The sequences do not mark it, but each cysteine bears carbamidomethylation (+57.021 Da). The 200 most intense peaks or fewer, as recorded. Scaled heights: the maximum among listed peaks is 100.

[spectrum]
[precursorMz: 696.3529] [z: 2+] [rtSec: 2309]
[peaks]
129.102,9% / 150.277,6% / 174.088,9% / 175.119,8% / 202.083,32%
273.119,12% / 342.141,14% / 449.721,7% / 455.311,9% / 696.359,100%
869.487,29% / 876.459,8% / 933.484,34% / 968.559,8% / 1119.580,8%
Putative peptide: NSASVGGNLVM(+15.99)AQK
Match confidence: fairly confident
Alternative assignments: n/a
Mods: oxidation on M11 | Formula: C56H98N18O21S | Monoisotopic mass: 1390.6875 Da | Cleavages seen: 4 of 13 | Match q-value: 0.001 | Measured neutral mass: 1390.691 Da | Order not fixed by the main ion series: N1-S2, S4-V5, G7-K14
What each peak is:
* 933.484 = y9
* 202.083 = b2
* 869.487 = y9-64
* 342.141 = b4-18
* 273.119 = b3
* 174.088 = a2
* 129.102 = y1-18
* 1119.580 = y11
* 876.459 = y8
* 968.559 = y10-64

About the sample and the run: The sample analysed here came from Solanum lycopersicum. The peptides come from proteins digested with trypsin. Spectra were acquired on Q Exactive.